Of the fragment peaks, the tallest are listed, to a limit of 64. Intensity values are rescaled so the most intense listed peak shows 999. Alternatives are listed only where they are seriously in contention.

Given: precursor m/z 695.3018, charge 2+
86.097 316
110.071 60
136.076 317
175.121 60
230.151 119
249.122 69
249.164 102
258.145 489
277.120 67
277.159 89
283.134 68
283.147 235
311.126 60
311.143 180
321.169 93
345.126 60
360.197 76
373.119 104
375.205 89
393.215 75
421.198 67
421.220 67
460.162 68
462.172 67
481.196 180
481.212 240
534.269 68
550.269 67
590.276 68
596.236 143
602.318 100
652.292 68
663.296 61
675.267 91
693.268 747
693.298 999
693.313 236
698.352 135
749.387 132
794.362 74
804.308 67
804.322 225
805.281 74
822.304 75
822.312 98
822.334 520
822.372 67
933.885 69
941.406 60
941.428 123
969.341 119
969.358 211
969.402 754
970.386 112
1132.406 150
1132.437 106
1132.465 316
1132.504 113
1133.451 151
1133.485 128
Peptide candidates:
  SGIYFEPDC[Carbamidomethyl]SSK	99%
Modifications: carbamidomethylation on C9 | Molecular formula: C60H88N14O22S | Theoretical neutral mass: 1388.5918 Da | Precursor mass error: -2.0 ppm | Matched intensity: 47% | Bonds covered: 6 of 11 | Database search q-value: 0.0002 | Protein: Cathepsin L2 (CTSV, O60911) | Protein's organism: Homo sapiens | Measured neutral mass: 1388.589 Da
Fragment ions:
86.097 316 imm L/I
110.071 60 ?
136.076 317 imm Y
175.121 60 ?
230.151 119 a3
249.122 69 ?
249.164 102 ?
258.145 489 b3
277.120 67 FE internal
277.159 89 ?
283.134 68 ?
283.147 235 ?
311.126 60 ?
311.143 180 ?
321.169 93 ?
345.126 60 ?
360.197 76 ?
373.119 104 PDC[Carbamidomethyl] internal
375.205 89 ?
393.215 75 ?
421.198 67 ?
421.220 67 ?
460.162 68 ?
462.172 67 ?
481.196 180 ?
481.212 240 y4
534.269 68 ?
550.269 67 b5-H2O
590.276 68 ?
596.236 143 y5
602.318 100 ?
652.292 68 ?
663.296 61 ?
675.267 91 ?
693.268 747 ?
693.298 999 y6
693.313 236 ?
698.352 135 ?
749.387 132 ?
794.362 74 ?
804.308 67 ?
804.322 225 y7-H2O
805.281 74 ?
822.304 75 ?
822.312 98 ?
822.334 520 y7
822.372 67 ?
933.885 69 ?
941.406 60 ?
941.428 123 ?
969.341 119 ?
969.358 211 ?
969.402 754 y8
970.386 112 ?
1132.406 150 ?
1132.437 106 ?
1132.465 316 y9
1132.504 113 ?
1133.451 151 ?
1133.485 128 ?

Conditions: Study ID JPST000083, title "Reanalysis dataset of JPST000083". organism=Homo sapiens. Conditions of this sample: strain: 414C2 induced pluripotent stem cell line; material: cells. The sample was digested using trypsin. Instrument for these spectra: TripleTOF 5600.